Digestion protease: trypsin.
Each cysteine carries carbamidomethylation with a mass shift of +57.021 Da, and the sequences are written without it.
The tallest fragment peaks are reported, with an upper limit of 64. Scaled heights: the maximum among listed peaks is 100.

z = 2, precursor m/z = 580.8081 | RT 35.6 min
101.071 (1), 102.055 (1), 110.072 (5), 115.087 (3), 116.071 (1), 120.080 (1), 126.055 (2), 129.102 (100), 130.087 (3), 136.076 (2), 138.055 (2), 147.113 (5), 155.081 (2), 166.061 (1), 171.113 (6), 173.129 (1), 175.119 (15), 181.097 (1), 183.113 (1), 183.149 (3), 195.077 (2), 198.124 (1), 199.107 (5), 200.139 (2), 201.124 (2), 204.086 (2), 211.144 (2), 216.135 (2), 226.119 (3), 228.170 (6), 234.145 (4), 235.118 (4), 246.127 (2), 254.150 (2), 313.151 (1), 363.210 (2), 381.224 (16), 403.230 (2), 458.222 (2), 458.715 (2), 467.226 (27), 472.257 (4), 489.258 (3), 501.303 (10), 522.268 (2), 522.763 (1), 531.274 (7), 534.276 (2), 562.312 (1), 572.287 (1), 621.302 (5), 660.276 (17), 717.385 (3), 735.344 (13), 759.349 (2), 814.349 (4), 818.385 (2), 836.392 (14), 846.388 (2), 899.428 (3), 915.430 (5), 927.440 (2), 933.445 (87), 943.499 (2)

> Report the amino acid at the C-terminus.
Arginine, i.e. R.

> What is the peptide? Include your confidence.
VKPTNSMIDR
Match probability: 99%

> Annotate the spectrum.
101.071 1 unassigned
102.055 1 unassigned
110.072 5 unassigned
115.087 3 unassigned
116.071 1 unassigned
120.080 1 unassigned
126.055 2 unassigned
129.102 100 unassigned
130.087 3 unassigned
136.076 2 unassigned
138.055 2 unassigned
147.113 5 unassigned
155.081 2 unassigned
166.061 1 unassigned
171.113 6 PT-CO internal
173.129 1 unassigned
175.119 15 y1
181.097 1 PT-H2O internal
183.113 1 unassigned
183.149 3 unassigned
195.077 2 unassigned
198.124 1 unassigned
199.107 5 PT internal
200.139 2 unassigned
201.124 2 unassigned
204.086 2 unassigned
211.144 2 b2-NH3
216.135 2 unassigned
226.119 3 unassigned
228.170 6 b2
234.145 4 unassigned
235.118 4 unassigned
246.127 2 unassigned
254.150 2 unassigned
313.151 1 PTN internal
363.210 2 unassigned
381.224 16 unassigned
403.230 2 y3
458.222 2 y8-H2O 2+
458.715 2 y8-NH3 2+
467.226 27 y8 2+
472.257 4 unassigned
489.258 3 unassigned
501.303 10 unassigned
522.268 2 y9-H2O 2+
522.763 1 y9-NH3 2+
531.274 7 y9 2+
534.276 2 unassigned
562.312 1 unassigned
572.287 1 unassigned
621.302 5 y5
660.276 17 unassigned
717.385 3 unassigned
735.344 13 y6
759.349 2 unassigned
814.349 4 unassigned
818.385 2 y7-H2O
836.392 14 y7
846.388 2 unassigned
899.428 3 unassigned
915.430 5 y8-H2O
927.440 2 unassigned
933.445 87 y8
943.499 2 unassigned
Probable co-eluting peptide: RQEMDPGLSK [z=2] - y1 147.113, y2 234.145, y5 501.303, b5 660.276, b7 814.349, b8 927.440